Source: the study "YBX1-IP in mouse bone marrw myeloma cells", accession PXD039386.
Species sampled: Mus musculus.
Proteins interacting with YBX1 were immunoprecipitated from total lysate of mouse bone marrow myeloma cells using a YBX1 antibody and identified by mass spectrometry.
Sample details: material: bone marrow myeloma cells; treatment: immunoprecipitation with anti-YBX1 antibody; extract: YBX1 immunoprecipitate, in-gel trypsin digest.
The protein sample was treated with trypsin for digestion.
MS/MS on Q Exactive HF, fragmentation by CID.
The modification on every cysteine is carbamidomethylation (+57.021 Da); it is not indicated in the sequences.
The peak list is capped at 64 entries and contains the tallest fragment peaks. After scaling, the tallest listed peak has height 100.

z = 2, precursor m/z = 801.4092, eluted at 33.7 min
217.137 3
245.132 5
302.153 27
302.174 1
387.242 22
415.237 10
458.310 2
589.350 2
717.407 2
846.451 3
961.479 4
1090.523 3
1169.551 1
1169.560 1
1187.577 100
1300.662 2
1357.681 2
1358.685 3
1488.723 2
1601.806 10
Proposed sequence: IMGIPEDEQMGLLR (firm)
Mods: none
Theoretical neutral mass: 1600.7953 Da
Source protein: Myosin-9 (Myh9, Q8VDD5)
Position in protein: 328-341
Taxon: Mus musculus
Stretches of unproven order: G11-R14
Peak assignments: 458.310 (y4), 589.350 (y5), 717.407 (y6), 846.451 (y7), 961.479 (y8), 1090.523 (y9), 1187.577 (y10), 1300.662 (y11), 1357.681 (y12), 1488.723 (y13), 245.132 (b2), 302.153 (b3), 415.237 (b4), 1169.560 (y10-H2O), 217.137 (a2), 387.242 (a4), 1601.806 (precursor), 1358.685 (y12 M+1)